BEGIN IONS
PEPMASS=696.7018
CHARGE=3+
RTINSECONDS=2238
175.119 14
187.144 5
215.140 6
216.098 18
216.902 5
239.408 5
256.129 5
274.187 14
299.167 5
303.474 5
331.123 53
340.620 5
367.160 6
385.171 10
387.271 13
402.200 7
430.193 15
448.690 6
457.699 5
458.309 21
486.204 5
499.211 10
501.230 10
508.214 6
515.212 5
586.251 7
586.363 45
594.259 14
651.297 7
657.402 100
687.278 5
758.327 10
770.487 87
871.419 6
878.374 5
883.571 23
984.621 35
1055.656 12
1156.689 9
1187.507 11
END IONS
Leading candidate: TNDVAGDGTTTATLLAQAIVR
Confidence: 99%
Bonds covered: 14 of 20
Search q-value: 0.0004
Protein's organism: Eubacterium maltosivorans
Explained peaks:
m/z 175.119: y1
m/z 187.144: internal-TL-CO
m/z 215.140: internal-TL
m/z 216.098: b2
m/z 274.187: y2
m/z 331.123: b3
m/z 387.271: y3
m/z 402.200: a4
m/z 430.193: b4
m/z 458.309: y4
m/z 501.230: b5
m/z 586.363: y5
m/z 657.402: y6
m/z 770.487: y7
m/z 883.571: y8
m/z 984.621: y9
m/z 1055.656: y10
m/z 1187.507: b13-H2O

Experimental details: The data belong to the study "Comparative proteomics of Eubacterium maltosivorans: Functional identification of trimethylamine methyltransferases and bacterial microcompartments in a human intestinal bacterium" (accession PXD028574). This sample is of Eubacterium maltosivorans origin. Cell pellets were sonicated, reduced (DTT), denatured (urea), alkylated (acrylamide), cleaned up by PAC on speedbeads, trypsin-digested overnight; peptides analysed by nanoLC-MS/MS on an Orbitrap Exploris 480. Sample conditions: material: cells; medium: basal medium with 2.5 g/L peptone and 2.5 g/L yeast extract; treatment: betaine; dose: 20 mM; time: late exponential phase. Proteolysis was carried out with trypsin. MS/MS on Orbitrap Exploris 480, fragmentation by HCD.